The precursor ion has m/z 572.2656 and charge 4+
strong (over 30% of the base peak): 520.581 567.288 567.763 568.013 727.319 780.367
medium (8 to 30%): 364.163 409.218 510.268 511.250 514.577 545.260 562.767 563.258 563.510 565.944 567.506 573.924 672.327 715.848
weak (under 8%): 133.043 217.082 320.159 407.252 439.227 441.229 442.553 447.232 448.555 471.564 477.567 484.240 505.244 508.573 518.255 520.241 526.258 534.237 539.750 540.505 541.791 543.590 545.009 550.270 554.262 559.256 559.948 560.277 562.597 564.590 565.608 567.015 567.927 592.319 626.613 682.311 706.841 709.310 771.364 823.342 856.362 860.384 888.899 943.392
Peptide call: RIHTGEKPYTC(cam)SEC(cam)GTSFR
Confidence in the match: confident, 99%
Other contenders: n/a
Molecular formula: C95H148N30O32S2 | Mass error: +0.7 ppm | Matched intensity: 66% | Bond coverage: 9 of 18 | Order taken from the database: R1-H3, T4-Y9, S17-R19
Peak labels:
133.043  imm. C(cam)
217.082  internal-SE
364.163  y6++
407.252  b3
409.218  y3
448.555  b11+++
477.567  b12+++
510.268  y4
520.581  b13+++
541.791  b9++
567.288  y5
567.763  p-H2O++++
568.013  p-NH3++++
573.924  b14+++
592.319  b10++
626.613  b16+++
672.327  b11++
706.841  b12-H2O++
709.310  y6-H2O
715.848  b12++
727.319  y6
771.364  b13-H2O++
780.367  b13++
856.362  y7
860.384  b14++
888.899  b15++
943.392  y8

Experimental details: Fragmentation type: HCD. The sample consists of synthetic peptides.